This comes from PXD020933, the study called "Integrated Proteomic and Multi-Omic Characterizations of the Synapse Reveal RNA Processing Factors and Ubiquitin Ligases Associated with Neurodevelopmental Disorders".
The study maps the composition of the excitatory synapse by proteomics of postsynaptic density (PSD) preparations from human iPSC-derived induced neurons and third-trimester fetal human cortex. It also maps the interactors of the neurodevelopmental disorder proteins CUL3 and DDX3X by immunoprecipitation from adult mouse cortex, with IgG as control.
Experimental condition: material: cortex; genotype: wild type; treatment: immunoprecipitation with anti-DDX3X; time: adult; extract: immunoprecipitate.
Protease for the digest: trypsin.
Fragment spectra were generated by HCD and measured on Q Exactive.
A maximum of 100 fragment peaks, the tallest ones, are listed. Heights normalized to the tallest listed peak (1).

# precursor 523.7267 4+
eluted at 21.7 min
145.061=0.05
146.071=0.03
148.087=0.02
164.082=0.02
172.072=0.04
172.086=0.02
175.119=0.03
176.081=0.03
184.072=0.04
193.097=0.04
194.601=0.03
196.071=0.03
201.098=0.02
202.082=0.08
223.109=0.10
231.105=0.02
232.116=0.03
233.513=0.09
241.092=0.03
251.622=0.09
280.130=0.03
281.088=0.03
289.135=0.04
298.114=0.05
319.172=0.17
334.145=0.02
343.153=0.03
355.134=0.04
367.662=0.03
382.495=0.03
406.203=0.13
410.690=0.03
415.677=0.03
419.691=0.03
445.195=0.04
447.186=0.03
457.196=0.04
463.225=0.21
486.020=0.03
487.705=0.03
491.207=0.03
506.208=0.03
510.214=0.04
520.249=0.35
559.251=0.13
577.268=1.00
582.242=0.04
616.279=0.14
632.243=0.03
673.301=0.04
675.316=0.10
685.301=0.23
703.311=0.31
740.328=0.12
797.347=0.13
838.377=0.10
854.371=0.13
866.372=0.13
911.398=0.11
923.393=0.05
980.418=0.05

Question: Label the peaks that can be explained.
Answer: 175.119 (y1 +R) | 319.172 (y3 +GS) | 406.203 (y4 +S) | 463.225 (y5 +G) | 232.116 (y5^2) | 520.249 (y6 +G) | 577.268 (y7 +G) | 289.135 (y7^2) | 740.328 (y8 +Y) | 797.347 (y9 +G) | 854.371 (y10 +G) | 911.398 (y11 +G) | 145.061 (b2 +GS) | 251.622 (b6^2) | 559.251 (b7 +G) | 280.130 (b7^2) | 616.279 (b8 +G) | 703.311 (b9 +S) | 866.372 (b10 +Y) | 923.393 (b11 +G) | 980.418 (b12 +G) | 194.601 (y4-H2O^2) | 223.109 (y5-H2O^2) | 491.207 (y12-NH3^2) | 685.301 (b9-H2O) | 343.153 (b9-H2O^2) | 510.214 (b13-H2O^2) | 582.242 (b15-H2O^2) | 675.316 (a9) | 838.377 (a10) | 172.072 (int(GGG)) | 184.072 (int(GGS-H2O)) | 202.082 (int(GGS))

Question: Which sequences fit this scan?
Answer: {"GSRGGSGGSYGGGGSGGGYGGGSGSR": "99%"}

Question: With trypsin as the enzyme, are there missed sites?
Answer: After R3; 1 in total.

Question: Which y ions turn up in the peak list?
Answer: y1, y3, y4, y5, y6, y7, y8, y9, y10 and y11.

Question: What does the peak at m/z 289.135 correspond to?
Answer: The m/z 289.135 peak is y7^2, meaning the last 7 residues (GGGSGSR), charge 2+.

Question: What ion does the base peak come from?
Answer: The identity of the m/z 577.268 peak is y7: the last 7 residues (GGGSGSR), charge 1+.